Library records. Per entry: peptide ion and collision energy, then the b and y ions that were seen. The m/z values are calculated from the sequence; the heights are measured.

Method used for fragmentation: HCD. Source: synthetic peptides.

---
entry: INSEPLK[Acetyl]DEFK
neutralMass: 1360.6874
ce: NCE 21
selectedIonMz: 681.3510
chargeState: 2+
m_z: [147.113, 228.134, 294.181, 423.224, 444.209, 459.750, 538.251, 567.787, 624.809, 708.356, 918.493, 1047.536, 1068.521, 1134.568, 1248.611]
abundance: [8, 38, 9, 3, 38, 10, 8, 3, 16, 4, 100, 14, 3, 45, 8]
ann: ["y1", "b2", "y2", "y3", "b4", "y7++", "y4", "y9++", "y10++", "y5", "y7", "y8", "b9", "y9", "y10"]

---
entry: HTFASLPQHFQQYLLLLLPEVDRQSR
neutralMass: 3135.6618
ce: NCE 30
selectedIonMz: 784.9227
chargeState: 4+
m_z: [175.119, 239.114, 273.659, 380.707, 386.182, 457.219, 493.754, 510.257, 544.251, 546.311, 550.296, 583.791, 606.838, 647.820, 657.336, 663.380, 711.849, 719.922, 752.415, 793.381, 827.452, 849.923, 857.996, 865.146, 882.447, 894.157, 906.465, 917.836, 922.025, 963.007, 966.859, 986.055, 1000.542, 1019.549, 1059.589, 1128.118, 1192.148, 1240.674]
abundance: [7, 100, 41, 7, 7, 7, 15, 30, 4, 11, 7, 15, 11, 11, 22, 15, 11, 26, 37, 11, 74, 11, 41, 7, 22, 15, 15, 22, 37, 7, 78, 56, 30, 7, 56, 22, 4, 33]
ann: ["y1", "b2", "y4++", "y6++", "b3", "b4", "y8++", "b9++", "b5", "y4", "y9++", "b10++", "y10++", "b11++", "b6", "y11++", "b12++", "y12++", "y18+++", "b13++", "y20+++", "b14++", "y14++", "y21+++", "b8", "y22+++", "b15++", "y23+++", "y15++", "b16++", "y24+++", "y16++", "y25+++", "b17++", "y17++", "y18++", "y19++", "y20++"]

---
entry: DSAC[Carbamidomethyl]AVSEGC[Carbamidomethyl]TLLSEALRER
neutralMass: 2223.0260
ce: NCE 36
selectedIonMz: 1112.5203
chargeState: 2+
m_z: [175.119, 203.066, 274.103, 304.162, 434.134, 505.171, 604.240, 644.384, 691.272, 702.867, 767.388, 773.426, 810.904, 860.458, 895.957, 973.543, 975.972, 1011.491, 1055.007, 1620.801]
abundance: [24, 3, 5, 5, 16, 24, 4, 14, 3, 46, 3, 3, 12, 17, 9, 4, 5, 4, 100, 4]
ann: ["y1", "b2", "b3", "y2", "b4", "b5", "b6", "y5", "b7", "y12++", "y13++", "y6", "y14++", "y7", "y16++", "y8", "y17++", "y18++", "y19++", "y14"]

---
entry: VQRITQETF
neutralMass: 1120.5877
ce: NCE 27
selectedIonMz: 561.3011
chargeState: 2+
m_z: [166.086, 228.134, 267.134, 363.716, 384.235, 396.177, 428.238, 447.738, 478.762, 497.319, 511.767, 524.235, 598.367, 625.283, 726.426, 738.367, 855.468, 894.468, 956.516, 1022.527]
abundance: [61, 10, 74, 11, 14, 7, 48, 4, 64, 19, 1, 6, 29, 3, 46, 2, 100, 14, 44, 4]
ann: ["y1", "b2", "y2", "b6++", "b3", "y3", "b7++", "y7++", "b8++", "b4", "y8++", "y4", "b5", "y5", "b6", "y6", "b7", "y7", "b8", "y8"]

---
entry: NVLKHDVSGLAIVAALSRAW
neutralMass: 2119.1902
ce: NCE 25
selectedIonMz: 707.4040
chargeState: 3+
m_z: [205.097, 276.134, 432.235, 519.267, 532.298, 567.817, 624.359, 632.352, 673.893, 703.389, 707.383, 709.412, 744.930, 774.426, 801.472, 844.988, 873.494, 923.039, 958.557, 986.578, 1134.627]
abundance: [10, 2, 3, 5, 3, 14, 13, 5, 9, 8, 100, 6, 5, 11, 1, 1, 7, 3, 4, 2, 1]
ann: ["y1", "y2", "y3", "y4", "b10++", "b11++", "b12++", "y5", "b13++", "y6", "b6", "b14++", "b15++", "y7", "b16++", "b17++", "y8", "b18++", "b19++", "y9", "b11"]

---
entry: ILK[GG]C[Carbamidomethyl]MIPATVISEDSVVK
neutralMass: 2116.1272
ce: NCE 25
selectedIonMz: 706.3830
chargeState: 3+
m_z: [147.113, 173.128, 227.175, 246.181, 345.250, 380.696, 432.282, 437.238, 438.737, 469.313, 485.764, 488.271, 521.283, 538.795, 547.309, 571.807, 621.341, 622.840, 629.344, 676.351, 677.883, 679.382, 721.399, 760.384, 763.383, 873.469, 876.467, 886.950, 936.484, 945.987, 975.536, 1002.529, 1041.558, 1076.583, 1142.606, 1147.620, 1241.674, 1244.673]
abundance: [8, 6, 9, 4, 2, 4, 8, 5, 5, 6, 3, 3, 4, 3, 7, 12, 8, 67, 3, 22, 2, 4, 9, 32, 93, 73, 100, 7, 3, 16, 21, 3, 7, 21, 9, 8, 12, 42]
ann: ["y1", "y3++", "b2", "y2", "y3", "b5++", "y4", "b6++", "y8++", "b3", "b7++", "y9++", "b8++", "y10++", "y5", "b9++", "b10++", "y12++", "b4", "y6", "b11++", "y13++", "b12++", "b5", "y7", "b6", "y8", "b15++", "b16++", "y16++", "y9", "y17++", "b8", "y10", "b9", "y11", "b10", "y12"]

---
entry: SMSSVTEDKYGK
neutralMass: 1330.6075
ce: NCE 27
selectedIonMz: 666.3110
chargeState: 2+
m_z: [147.113, 204.134, 219.080, 306.112, 367.198, 393.144, 470.243, 492.212, 495.293, 513.759, 557.275, 593.260, 610.320, 622.795, 722.303, 739.362, 837.329, 840.410, 939.478, 965.424, 1026.510, 1113.542, 1128.488, 1185.509]
abundance: [5, 13, 42, 20, 14, 9, 4, 5, 15, 12, 98, 4, 15, 12, 1, 21, 4, 100, 29, 2, 30, 76, 6, 5]
ann: ["y1", "y2", "b2", "b3", "y3", "b4", "y8++", "b5", "y4", "y9++", "y10++", "b6", "y5", "y11++", "b7", "y6", "b8", "y7", "y8", "b9", "y9", "y10", "b10", "b11"]

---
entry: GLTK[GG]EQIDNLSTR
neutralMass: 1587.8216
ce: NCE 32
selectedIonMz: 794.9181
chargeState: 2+
m_z: [171.113, 175.119, 272.160, 276.167, 353.180, 363.199, 476.283, 514.298, 590.326, 643.341, 657.338, 659.341, 705.353, 709.865, 766.407, 771.400, 818.437, 884.484, 946.495, 999.511, 1075.538, 1226.638, 1317.676, 1418.723]
abundance: [8, 9, 4, 7, 1, 25, 8, 5, 41, 7, 2, 12, 54, 11, 3, 3, 45, 3, 73, 1, 100, 1, 16, 6]
ann: ["b2", "y1", "b3", "y2", "y6++", "y3", "y4", "b4", "y5", "b5", "b11++", "y10++", "y6", "y11++", "y12++", "b6", "y7", "b7", "y8", "b8", "y9", "b10", "y10", "y11"]

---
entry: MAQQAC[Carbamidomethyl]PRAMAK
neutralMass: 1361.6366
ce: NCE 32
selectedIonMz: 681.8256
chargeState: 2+
m_z: [147.113, 203.085, 218.150, 331.143, 349.190, 417.210, 420.228, 452.728, 459.202, 472.215, 507.734, 516.758, 530.239, 573.254, 576.329, 580.787, 616.305, 690.270, 833.412, 904.449, 943.424, 1014.461, 1032.508, 1145.501, 1160.566, 1216.538, 1231.603]
abundance: [24, 25, 22, 38, 4, 3, 6, 3, 15, 2, 19, 12, 16, 1, 5, 37, 48, 3, 70, 100, 6, 15, 80, 12, 23, 14, 8]
ann: ["y1", "b2", "y2", "b3", "y3", "y7++", "y4", "y8++", "b4", "b8++", "b9++", "y9++", "b5", "b10++", "y5", "y10++", "y11++", "b6", "y7", "y8", "b8", "b9", "y9", "b10", "y10", "b11", "y11"]